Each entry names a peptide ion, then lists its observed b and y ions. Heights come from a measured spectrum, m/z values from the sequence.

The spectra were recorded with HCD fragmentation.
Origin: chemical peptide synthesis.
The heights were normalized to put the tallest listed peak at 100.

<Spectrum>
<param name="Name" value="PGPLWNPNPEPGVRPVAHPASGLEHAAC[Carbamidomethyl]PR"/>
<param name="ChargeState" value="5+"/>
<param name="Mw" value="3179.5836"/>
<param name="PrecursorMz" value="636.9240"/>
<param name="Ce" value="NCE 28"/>
<peaks>
<peak mz="155.0815" I="20" ion="b2"/>
<peak mz="175.1190" I="7" ion="y1"/>
<peak mz="252.1343" I="7" ion="b3"/>
<peak mz="272.1717" I="7" ion="y2"/>
<peak mz="356.1714" I="18" ion="y6++"/>
<peak mz="365.2183" I="24" ion="b4"/>
<peak mz="422.5400" I="34" ion="y12+++"/>
<peak mz="432.2024" I="9" ion="y3"/>
<peak mz="468.2263" I="3" ion="y13+++"/>
<peak mz="503.2395" I="30" ion="y4"/>
<peak mz="505.7455" I="5" ion="y9++"/>
<peak mz="549.2615" I="19" ion="y10++"/>
<peak mz="551.2977" I="35" ion="b5"/>
<peak mz="574.2766" I="36" ion="y5"/>
<peak mz="584.7800" I="19" ion="y11++"/>
<peak mz="609.3128" I="4" ion="y17+++"/>
<peak mz="633.3064" I="87" ion="y12++"/>
<peak mz="661.3428" I="6" ion="y19+++"/>
<peak mz="665.3406" I="43" ion="b6"/>
<peak mz="693.6937" I="100" ion="y20+++"/>
<peak mz="711.3355" I="19" ion="y6"/>
<peak mz="724.3763" I="4" ion="b21+++"/>
<peak mz="736.7079" I="9" ion="y21+++"/>
<peak mz="756.3913" I="3" ion="b14++"/>
<peak mz="762.3933" I="6" ion="b7"/>
<peak mz="769.0588" I="100" ion="y22+++"/>
<peak mz="807.0731" I="4" ion="y23+++"/>
<peak mz="824.0924" I="3" ion="b24+++"/>
<peak mz="835.4150" I="4" ion="y16++"/>
<peak mz="839.4240" I="17" ion="y24+++"/>
<peak mz="876.4363" I="23" ion="b8"/>
<peak mz="877.4384" I="16" ion="y25+++"/>
<peak mz="889.9705" I="8" ion="b17++"/>
<peak mz="953.4622" I="5" ion="y8"/>
<peak mz="958.4999" I="15" ion="b18++"/>
<peak mz="1010.4836" I="6" ion="y9"/>
<peak mz="1040.0369" I="13" ion="y20++"/>
<peak mz="1042.5449" I="4" ion="b20++"/>
<peak mz="1097.5156" I="9" ion="y10"/>
<peak mz="1102.5316" I="4" ion="b10"/>
<peak mz="1265.6056" I="8" ion="y12"/>
</peaks>
</Spectrum>

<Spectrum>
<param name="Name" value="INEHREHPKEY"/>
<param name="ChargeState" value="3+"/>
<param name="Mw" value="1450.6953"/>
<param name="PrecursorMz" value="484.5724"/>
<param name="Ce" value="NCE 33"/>
<peaks>
<peak mz="182.0812" I="28" ion="y1"/>
<peak mz="228.1343" I="10" ion="b2"/>
<peak mz="311.1237" I="4" ion="y2"/>
<peak mz="439.2187" I="11" ion="y3"/>
<peak mz="458.7228" I="13" ion="b7++"/>
<peak mz="536.2715" I="54" ion="y4"/>
<peak mz="548.2701" I="25" ion="y8++"/>
<peak mz="571.2967" I="19" ion="b9++"/>
<peak mz="612.7914" I="26" ion="y9++"/>
<peak mz="635.8180" I="7" ion="b10++"/>
<peak mz="669.8129" I="100" ion="y10++"/>
<peak mz="779.3795" I="6" ion="b6"/>
<peak mz="916.4384" I="32" ion="b7"/>
</peaks>
</Spectrum>

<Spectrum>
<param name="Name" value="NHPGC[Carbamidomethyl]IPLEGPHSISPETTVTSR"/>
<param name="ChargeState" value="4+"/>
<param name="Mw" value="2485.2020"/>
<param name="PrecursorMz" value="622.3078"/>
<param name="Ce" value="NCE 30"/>
<peaks>
<peak mz="175.1190" I="4" ion="y1"/>
<peak mz="252.1091" I="90" ion="b2"/>
<peak mz="262.1510" I="8" ion="y2"/>
<peak mz="282.1610" I="4" ion="y5++"/>
<peak mz="283.6106" I="3" ion="b5++"/>
<peak mz="340.1527" I="5" ion="b6++"/>
<peak mz="363.1987" I="100" ion="y3"/>
<peak mz="388.6790" I="14" ion="b7++"/>
<peak mz="445.7325" I="11" ion="y8++"/>
<peak mz="462.2671" I="76" ion="y4"/>
<peak mz="471.2440" I="4" ion="y13+++"/>
<peak mz="563.3148" I="59" ion="y5"/>
<peak mz="566.2140" I="33" ion="b5"/>
<peak mz="603.3110" I="3" ion="y17+++"/>
<peak mz="641.9721" I="4" ion="b18+++"/>
<peak mz="655.3090" I="10" ion="b12++"/>
<peak mz="664.3624" I="47" ion="y6"/>
<peak mz="679.2980" I="35" ion="b6"/>
<peak mz="698.8250" I="14" ion="b13++"/>
<peak mz="755.3670" I="14" ion="b14++"/>
<peak mz="791.3936" I="18" ion="y22+++"/>
<peak mz="793.4050" I="4" ion="y7"/>
<peak mz="798.8830" I="90" ion="b15++"/>
<peak mz="799.3945" I="77" ion="y15++"/>
<peak mz="890.4578" I="11" ion="y8"/>
<peak mz="904.4629" I="29" ion="y17++"/>
<peak mz="911.9307" I="43" ion="b17++"/>
</peaks>
</Spectrum>

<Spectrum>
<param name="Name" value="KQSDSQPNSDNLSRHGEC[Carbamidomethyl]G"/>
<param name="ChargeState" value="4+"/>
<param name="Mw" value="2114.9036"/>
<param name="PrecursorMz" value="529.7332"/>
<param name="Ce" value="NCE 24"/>
<peaks>
<peak mz="230.1135" I="1" ion="b4++"/>
<peak mz="236.0699" I="1" ion="y2"/>
<peak mz="257.1608" I="1" ion="b2"/>
<peak mz="273.6295" I="2" ion="b5++"/>
<peak mz="337.6588" I="5" ion="b6++"/>
<peak mz="344.1928" I="1" ion="b3"/>
<peak mz="386.1852" I="1" ion="b7++"/>
<peak mz="411.1755" I="1" ion="y11+++"/>
<peak mz="443.2067" I="1" ion="b8++"/>
<peak mz="459.2198" I="6" ion="b4"/>
<peak mz="481.5408" I="51" ion="y13+++"/>
<peak mz="515.2302" I="1" ion="y9++"/>
<peak mz="546.2518" I="9" ion="b5"/>
<peak mz="559.1929" I="1" ion="y5"/>
<peak mz="572.7437" I="2" ion="y10++"/>
<peak mz="616.2596" I="12" ion="y11++"/>
<peak mz="673.2811" I="10" ion="y12++"/>
<peak mz="674.3104" I="16" ion="b6"/>
<peak mz="721.8075" I="100" ion="y13++"/>
<peak mz="802.3260" I="1" ion="y7"/>
</peaks>
</Spectrum>

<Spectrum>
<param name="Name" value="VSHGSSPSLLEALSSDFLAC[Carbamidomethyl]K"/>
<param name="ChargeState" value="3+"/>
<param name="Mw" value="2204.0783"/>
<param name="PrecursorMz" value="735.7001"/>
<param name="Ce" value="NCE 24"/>
<peaks>
<peak mz="147.1128" I="10" ion="y1"/>
<peak mz="307.1435" I="25" ion="y2"/>
<peak mz="324.1666" I="1" ion="b3"/>
<peak mz="378.1806" I="29" ion="y3"/>
<peak mz="426.7141" I="17" ion="b9++"/>
<peak mz="464.2157" I="2" ion="y8++"/>
<peak mz="468.2201" I="1" ion="b5"/>
<peak mz="483.2562" I="34" ion="b10++"/>
<peak mz="491.2646" I="12" ion="y4"/>
<peak mz="520.7577" I="4" ion="y9++"/>
<peak mz="547.7775" I="72" ion="b11++"/>
<peak mz="555.2521" I="5" ion="b6"/>
<peak mz="556.2762" I="4" ion="y10++"/>
<peak mz="583.2960" I="88" ion="b12++"/>
<peak mz="620.7975" I="3" ion="y11++"/>
<peak mz="638.3331" I="10" ion="y5"/>
<peak mz="639.8381" I="20" ion="b13++"/>
<peak mz="652.3049" I="1" ion="b7"/>
<peak mz="677.3396" I="2" ion="y12++"/>
<peak mz="683.3541" I="13" ion="b14++"/>
<peak mz="726.8701" I="2" ion="b15++"/>
<peak mz="739.3369" I="5" ion="b8"/>
<peak mz="753.3600" I="23" ion="y6"/>
<peak mz="784.3835" I="9" ion="b16++"/>
<peak mz="840.3920" I="48" ion="y7"/>
<peak mz="852.4210" I="31" ion="b9"/>
<peak mz="857.9178" I="6" ion="b17++"/>
<peak mz="914.4598" I="5" ion="b18++"/>
<peak mz="927.4241" I="100" ion="y8"/>
<peak mz="941.4667" I="1" ion="y18++"/>
<peak mz="949.9783" I="3" ion="b19++"/>
<peak mz="965.5051" I="14" ion="b10"/>
<peak mz="1040.5081" I="33" ion="y9"/>
<peak mz="1094.5476" I="10" ion="b11"/>
<peak mz="1111.5452" I="20" ion="y10"/>
<peak mz="1165.5848" I="19" ion="b12"/>
<peak mz="1240.5878" I="11" ion="y11"/>
<peak mz="1278.6688" I="2" ion="b13"/>
<peak mz="1353.6719" I="2" ion="y12"/>
</peaks>
</Spectrum>

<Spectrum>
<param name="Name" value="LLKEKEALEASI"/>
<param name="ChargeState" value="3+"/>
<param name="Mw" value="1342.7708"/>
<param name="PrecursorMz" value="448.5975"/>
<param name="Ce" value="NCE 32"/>
<peaks>
<peak mz="132.1019" I="100" ion="y1"/>
<peak mz="219.1339" I="39" ion="y2"/>
<peak mz="227.1754" I="27" ion="b2"/>
<peak mz="355.2704" I="2" ion="b3"/>
<peak mz="371.2289" I="4" ion="b6++"/>
<peak mz="406.7475" I="7" ion="b7++"/>
<peak mz="463.2895" I="6" ion="b8++"/>
<peak mz="484.3130" I="12" ion="b4"/>
<peak mz="495.2611" I="1" ion="y9++"/>
<peak mz="527.8108" I="10" ion="b9++"/>
<peak mz="532.2977" I="2" ion="y5"/>
<peak mz="563.3293" I="5" ion="b10++"/>
<peak mz="606.8453" I="4" ion="b11++"/>
<peak mz="612.4079" I="1" ion="b5"/>
<peak mz="741.4505" I="4" ion="b6"/>
<peak mz="812.4876" I="14" ion="b7"/>
<peak mz="925.5717" I="5" ion="b8"/>
<peak mz="1054.6143" I="3" ion="b9"/>
<peak mz="1125.6514" I="1" ion="b10"/>
</peaks>
</Spectrum>

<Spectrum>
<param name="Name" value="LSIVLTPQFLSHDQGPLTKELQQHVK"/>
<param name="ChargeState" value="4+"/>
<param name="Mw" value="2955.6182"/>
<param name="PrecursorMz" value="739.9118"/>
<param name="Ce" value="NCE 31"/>
<peaks>
<peak mz="147.1128" I="14" ion="y1"/>
<peak mz="201.1234" I="45" ion="b2"/>
<peak mz="246.1812" I="5" ion="y2"/>
<peak mz="314.2074" I="25" ion="b3"/>
<peak mz="383.2401" I="5" ion="y3"/>
<peak mz="413.2758" I="17" ion="b4"/>
<peak mz="505.2931" I="3" ion="y8++"/>
<peak mz="511.2987" I="3" ion="y4"/>
<peak mz="639.3573" I="4" ion="y5"/>
<peak mz="653.3533" I="3" ion="y17+++"/>
<peak mz="702.3761" I="5" ion="y18+++"/>
<peak mz="726.3983" I="4" ion="b13++"/>
<peak mz="753.4254" I="10" ion="y13++"/>
<peak mz="777.4132" I="100" ion="y20+++"/>
<peak mz="810.9388" I="8" ion="y14++"/>
<peak mz="811.0958" I="37" ion="y21+++"/>
<peak mz="848.7905" I="18" ion="y22+++"/>
<peak mz="867.4647" I="6" ion="b16++"/>
<peak mz="879.4683" I="8" ion="y15++"/>
<peak mz="881.4839" I="11" ion="y7"/>
<peak mz="881.8133" I="12" ion="y23+++"/>
<peak mz="922.9843" I="10" ion="y16++"/>
<peak mz="979.5264" I="13" ion="y17++"/>
<peak mz="1053.0605" I="12" ion="y18++"/>
<peak mz="1117.0898" I="5" ion="y19++"/>
<peak mz="1165.6162" I="34" ion="y20++"/>
<peak mz="1216.1400" I="6" ion="y21++"/>
</peaks>
</Spectrum>

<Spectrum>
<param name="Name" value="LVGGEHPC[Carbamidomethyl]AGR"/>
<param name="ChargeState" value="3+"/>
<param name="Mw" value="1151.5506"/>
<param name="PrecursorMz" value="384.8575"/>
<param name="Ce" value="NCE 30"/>
<peaks>
<peak mz="175.1190" I="8" ion="y1"/>
<peak mz="213.1598" I="6" ion="b2"/>
<peak mz="232.1404" I="1" ion="y2"/>
<peak mz="280.6341" I="6" ion="y5++"/>
<peak mz="303.1775" I="2" ion="y3"/>
<peak mz="349.1636" I="15" ion="y6++"/>
<peak mz="442.1956" I="3" ion="y8++"/>
<peak mz="463.2082" I="8" ion="y4"/>
<peak mz="470.7063" I="53" ion="y9++"/>
<peak mz="520.2405" I="18" ion="y10++"/>
<peak mz="560.2609" I="100" ion="y5"/>
<peak mz="697.3198" I="8" ion="y6"/>
</peaks>
</Spectrum>

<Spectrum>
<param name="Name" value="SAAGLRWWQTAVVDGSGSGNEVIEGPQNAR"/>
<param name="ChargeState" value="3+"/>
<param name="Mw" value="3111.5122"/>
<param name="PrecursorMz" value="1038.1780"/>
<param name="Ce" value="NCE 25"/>
<peaks>
<peak mz="175.1190" I="10" ion="y1"/>
<peak mz="230.1135" I="5" ion="b3"/>
<peak mz="246.1561" I="7" ion="y2"/>
<peak mz="360.1990" I="5" ion="y3"/>
<peak mz="556.3202" I="9" ion="b6"/>
<peak mz="579.2961" I="10" ion="b10++"/>
<peak mz="585.3104" I="30" ion="y5"/>
<peak mz="614.8147" I="27" ion="b11++"/>
<peak mz="642.3206" I="100" ion="y12++"/>
<peak mz="642.3318" I="100" ion="y6"/>
<peak mz="664.3489" I="12" ion="b12++"/>
<peak mz="771.3744" I="84" ion="y7"/>
<peak mz="843.8875" I="13" ion="y17++"/>
<peak mz="884.4584" I="70" ion="y8"/>
<peak mz="928.4788" I="19" ion="b8"/>
<peak mz="942.9559" I="12" ion="y19++"/>
<peak mz="978.4745" I="5" ion="y20++"/>
<peak mz="983.5269" I="30" ion="y9"/>
<peak mz="1056.5374" I="27" ion="b9"/>
<peak mz="1065.5035" I="8" ion="b21++"/>
<peak mz="1112.5695" I="13" ion="y10"/>
<peak mz="1157.5851" I="9" ion="b10"/>
<peak mz="1226.6124" I="10" ion="y11"/>
<peak mz="1228.6222" I="26" ion="b11"/>
<peak mz="1283.6339" I="21" ion="y12"/>
<peak mz="1327.6906" I="36" ion="b12"/>
<peak mz="1426.7590" I="27" ion="b13"/>
<peak mz="1469.7075" I="6" ion="b29++"/>
<peak mz="1514.7194" I="6" ion="y15"/>
<peak mz="1541.7859" I="21" ion="b14"/>
<peak mz="1571.7408" I="8" ion="y16"/>
<peak mz="1686.7678" I="16" ion="y17"/>
<peak mz="1785.8362" I="7" ion="y18"/>
</peaks>
</Spectrum>